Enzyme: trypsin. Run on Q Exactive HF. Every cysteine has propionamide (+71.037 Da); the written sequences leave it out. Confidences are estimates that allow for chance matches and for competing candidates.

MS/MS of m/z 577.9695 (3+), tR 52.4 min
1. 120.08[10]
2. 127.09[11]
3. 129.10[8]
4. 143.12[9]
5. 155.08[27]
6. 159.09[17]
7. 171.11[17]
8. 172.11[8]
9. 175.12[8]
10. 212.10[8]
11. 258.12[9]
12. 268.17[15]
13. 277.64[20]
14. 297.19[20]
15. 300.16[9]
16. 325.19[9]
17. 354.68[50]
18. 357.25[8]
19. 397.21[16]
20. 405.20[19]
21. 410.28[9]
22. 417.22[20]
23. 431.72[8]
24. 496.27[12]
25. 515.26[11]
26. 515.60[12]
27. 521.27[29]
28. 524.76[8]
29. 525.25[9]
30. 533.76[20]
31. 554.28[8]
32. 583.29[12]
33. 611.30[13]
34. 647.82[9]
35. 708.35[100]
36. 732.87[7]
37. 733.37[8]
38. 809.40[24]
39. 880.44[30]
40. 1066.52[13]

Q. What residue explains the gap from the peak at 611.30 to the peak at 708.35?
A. Taking the difference yields 97.05, in agreement with proline (P), residue mass 97.05.

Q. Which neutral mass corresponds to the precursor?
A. The expression (m/z − 1.00728) × 3 evaluates to 1730.887 Da.

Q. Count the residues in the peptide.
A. Number of residues: 17.

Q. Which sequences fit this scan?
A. LGPGLEVWATPGHGGQR (confidence 0.99)

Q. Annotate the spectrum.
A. 175.12 is y1 +R; 417.22 is y4 +GGQ; 554.28 is y5 +H; 277.64 is y5++; 611.30 is y6 +G; 708.35 is y7 +P; 354.68 is y7++; 809.40 is y8 +T; 405.20 is y8++; 880.44 is y9 +A; 1066.52 is y10 +W; 533.76 is y10++; 583.29 is y11++ +V; 647.82 is y12++ +E; 732.87 is y14++ +GL; 521.27 is y15+++ +P; 171.11 is b2 +LG; 268.17 is b3 +P; 325.19 is b4 +G; 431.72 is y9-H2O++; 524.76 is y10-H2O++; 525.25 is y10-NH3++; 143.12 is a2; 297.19 is a4; 127.09 is internal GP-CO; 155.08 is internal GP; 212.10 is internal GPG; 258.12 is internal WA; 300.16 is internal GLE; 397.21 is internal PGLE; 496.27 is internal PGLEV; 159.09 is imm(W); 733.37 is y14++ M+1